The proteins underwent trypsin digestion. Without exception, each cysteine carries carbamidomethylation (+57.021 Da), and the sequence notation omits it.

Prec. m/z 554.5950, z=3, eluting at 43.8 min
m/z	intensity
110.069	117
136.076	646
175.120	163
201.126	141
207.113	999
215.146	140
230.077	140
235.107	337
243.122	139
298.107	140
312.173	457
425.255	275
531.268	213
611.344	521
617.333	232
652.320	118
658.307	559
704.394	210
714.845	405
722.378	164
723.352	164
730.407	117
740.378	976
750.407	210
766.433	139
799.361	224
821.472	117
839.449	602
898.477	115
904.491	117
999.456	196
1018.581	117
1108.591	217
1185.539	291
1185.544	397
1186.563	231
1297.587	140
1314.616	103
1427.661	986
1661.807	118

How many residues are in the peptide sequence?
Residue count: 13.

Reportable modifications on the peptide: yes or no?
Modifications to report: none.

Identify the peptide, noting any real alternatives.
AYLEGECVEWLHR, probability 99%

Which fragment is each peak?
110.069: imm. H
136.076: imm. Y
175.120: y1
207.113: a2
235.107: b2
312.173: y2
425.255: y3
611.344: y4
722.378: y5-H2O
723.352: y5-NH3
740.378: y5
839.449: y6
1185.544: y9
1297.587: y10-NH3
1314.616: y10
1427.661: y11

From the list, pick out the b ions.
b2.

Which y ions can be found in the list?
y1, y2, y3, y4, y5, y6, y9, y10 and y11.

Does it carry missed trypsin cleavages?
None present.